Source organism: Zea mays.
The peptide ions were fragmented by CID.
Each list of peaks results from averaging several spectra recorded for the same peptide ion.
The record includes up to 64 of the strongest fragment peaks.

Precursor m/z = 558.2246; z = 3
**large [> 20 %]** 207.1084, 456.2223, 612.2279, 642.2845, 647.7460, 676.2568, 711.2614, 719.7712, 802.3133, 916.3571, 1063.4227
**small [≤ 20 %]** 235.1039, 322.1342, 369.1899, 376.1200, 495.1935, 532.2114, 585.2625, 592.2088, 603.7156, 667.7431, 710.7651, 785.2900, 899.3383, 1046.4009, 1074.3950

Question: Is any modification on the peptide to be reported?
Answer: Modified: yes (carbamidomethylation on C6 and carbamidomethylation on C9).

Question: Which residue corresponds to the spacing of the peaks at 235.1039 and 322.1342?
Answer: Gap 87.0303: serine (S), residue mass 87.0320.

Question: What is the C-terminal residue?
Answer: Residue: arginine (R).

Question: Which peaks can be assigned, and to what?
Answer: 369.1899 [y3 +GHR]; 456.2223 [y4 +S]; 585.2625 [y5 +E]; 642.2845 [y6 +G]; 802.3133 [y7 +C[Carbamidomethyl]]; 916.3571 [y8 +N]; 1063.4227 [y9 +F]; 532.2114 [y9^2]; 612.2279 [y10^2 +C[Carbamidomethyl]]; 647.7460 [y11^2 +A]; 676.2568 [y12^2 +G]; 719.7712 [y13^2 +S]; 235.1039 [b2 +SF]; 322.1342 [b3 +S]; 785.2900 [y7-NH3]; 1046.4009 [y9-NH3]; 603.7156 [y10-NH3^2]; 667.7431 [y12-NH3^2]; 710.7651 [y13-H2O^2]; 711.2614 [y13-NH3^2]; 592.2088 [b6-H2O]; 207.1084 [a2]; 376.1200 [internal-SGAC[Carbamidomethyl]]

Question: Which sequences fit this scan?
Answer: SFSGAC[Carbamidomethyl]FNC[Carbamidomethyl]GESGHR
Assignment confidence: 0.99
Other possibilities: n/a

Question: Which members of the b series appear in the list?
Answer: b2 and b3.

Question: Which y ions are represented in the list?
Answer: y3, y4, y5, y6, y7, y8, y9, y10, y11, y12 and y13.

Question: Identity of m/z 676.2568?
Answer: The ion y12^2 accounts for m/z 676.2568: the last 12 residues (GACFNCGESGHR), charge 2+.